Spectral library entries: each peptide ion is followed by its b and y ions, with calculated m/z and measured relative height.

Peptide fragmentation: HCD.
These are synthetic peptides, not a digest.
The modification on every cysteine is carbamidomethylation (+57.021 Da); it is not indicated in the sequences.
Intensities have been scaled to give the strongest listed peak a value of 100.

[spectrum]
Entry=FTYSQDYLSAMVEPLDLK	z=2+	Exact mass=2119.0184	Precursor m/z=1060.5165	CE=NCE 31
m/z|RA|annotation
147.113|7.89|y1
249.123|13.16|b2
260.197|17.10|y2
375.224|14.48|y3
499.219|5.26|b4
585.361|100.00|y5
714.403|23.68|y6
742.304|9.21|b6
813.472|18.42|y7
905.368|3.95|b7
944.512|31.57|y8
1015.549|25.00|y9
1102.581|52.64|y10
1215.665|32.89|y11
1378.729|19.74|y12
1493.756|23.68|y13
1621.814|5.26|y14
1708.846|11.84|y15

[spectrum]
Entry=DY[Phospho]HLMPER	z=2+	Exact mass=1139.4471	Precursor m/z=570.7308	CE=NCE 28
m/z|RA|annotation
175.119|31.01|y1
304.162|2.00|y2
359.064|2.00|b2
391.703|81.01|y6²⁺
401.214|100.00|y3
496.123|60.01|b3
513.217|33.01|y7²⁺
532.255|81.01|y4
609.207|58.01|b4
645.339|60.99|y5
740.247|40.99|b5
782.398|16.00|y6
966.343|8.00|b7

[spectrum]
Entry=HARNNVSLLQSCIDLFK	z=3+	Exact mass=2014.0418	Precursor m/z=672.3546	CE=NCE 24
m/z|RA|annotation
147.113|11.77|y1
294.181|5.88|y2
346.683|25.49|b6²⁺
390.199|27.44|b7²⁺
407.265|5.88|y3
446.741|64.70|b8²⁺
503.283|100.00|b9²⁺
505.752|5.88|y8²⁺
522.292|7.84|y4
562.294|11.77|y9²⁺
567.312|72.56|b10²⁺
610.828|15.69|b11²⁺
635.376|3.92|y5
779.391|11.77|b7
795.407|15.69|y6
804.899|17.65|b14²⁺
861.441|13.72|b15²⁺
882.439|64.70|y7
892.475|27.44|b8
934.975|5.88|b16²⁺
939.499|5.88|y16²⁺
1005.559|17.65|b9
1010.498|60.79|y8
1123.582|21.57|y9
1323.698|5.88|y11

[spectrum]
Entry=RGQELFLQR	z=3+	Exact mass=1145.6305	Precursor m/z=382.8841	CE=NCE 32
m/z|RA|annotation
175.119|50.98|y1
214.130|12.00|b2
303.178|23.00|y2
342.188|31.01|b3
416.262|50.98|y3
471.231|100.00|b4
563.330|75.00|y4
584.315|20.00|b5
676.414|4.00|y5
731.383|3.00|b6

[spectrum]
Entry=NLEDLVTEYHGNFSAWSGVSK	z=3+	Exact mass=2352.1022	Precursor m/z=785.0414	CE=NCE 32
m/z|RA|annotation
147.113|27.00|y1
228.134|100.00|b2
234.145|85.01|y2
333.213|15.00|y3
357.177|42.99|b3
390.235|41.99|y4
472.204|30.00|b4
477.267|56.01|y5
585.288|10.00|b5
638.807|45.00|y12²⁺
663.346|38.99|y6
720.339|35.01|y13²⁺
734.383|24.00|y7
784.860|18.99|y14²⁺
821.415|27.00|y8
835.384|72.02|y15²⁺
884.918|48.00|y16²⁺
941.460|28.00|y17²⁺
968.484|17.00|y9
998.974|40.99|y18²⁺
1063.495|54.98|y19²⁺
1082.526|14.00|y10
1139.548|74.02|y11
1276.607|50.00|y12
1439.670|24.00|y13
1568.713|10.00|y14
1669.760|15.00|y15

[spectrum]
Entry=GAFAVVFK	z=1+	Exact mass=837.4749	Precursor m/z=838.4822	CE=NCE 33
m/z|RA|annotation
147.113|11.00|y1
276.134|45.00|b3
294.181|31.01|y2
347.171|100.00|b4
393.250|38.99|y3
446.240|85.99|b5
492.318|13.00|y4
545.308|22.00|b6
563.355|7.00|y5
692.377|3.00|b7
710.424|5.00|y6

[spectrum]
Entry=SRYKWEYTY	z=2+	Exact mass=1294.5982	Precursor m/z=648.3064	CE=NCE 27
m/z|RA|annotation
182.081|30.00|y1
244.140|11.00|b2
283.129|81.01|y2
361.193|4.00|b5²⁺
407.204|7.00|b3
425.714|11.00|b6²⁺
446.192|12.00|y3
507.246|72.02|b7²⁺
535.299|32.01|b4
557.769|100.00|b8²⁺
575.235|4.00|y4
721.378|30.00|b5
761.314|5.00|y5
850.421|83.01|b6
889.409|3.00|y6
1013.484|72.02|b7
1052.472|5.00|y7
1114.532|9.00|b8

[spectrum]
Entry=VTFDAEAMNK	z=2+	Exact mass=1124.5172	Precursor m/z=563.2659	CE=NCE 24
m/z|RA|annotation
147.113|4.00|y1
201.123|49.00|b2
261.156|6.00|y2
392.196|5.00|y3
463.219|23.00|b4
513.732|10.00|y9²⁺
592.276|11.00|y5
663.313|24.00|y6
734.336|1.00|b7
778.340|37.01|y7
925.408|100.00|y8
1026.456|27.00|y9

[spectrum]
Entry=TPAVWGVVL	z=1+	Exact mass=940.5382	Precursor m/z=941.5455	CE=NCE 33
m/z|RA|annotation
199.108|18.01|b2
231.170|9.00|y2
270.145|97.02|b3
330.239|2.00|y3
369.213|100.00|b4
555.293|30.00|b5
573.340|11.00|y5
612.314|73.00|b6
711.382|64.01|b7
810.451|17.00|b8
840.498|1.00|y8

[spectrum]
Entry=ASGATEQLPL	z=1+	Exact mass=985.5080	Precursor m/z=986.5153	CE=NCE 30
m/z|RA|annotation
216.098|10.00|b3
229.155|100.00|y2
287.135|31.01|b4
342.239|15.00|y3
388.183|29.00|b5
517.225|52.00|b6
645.284|97.02|b7
758.368|97.02|b8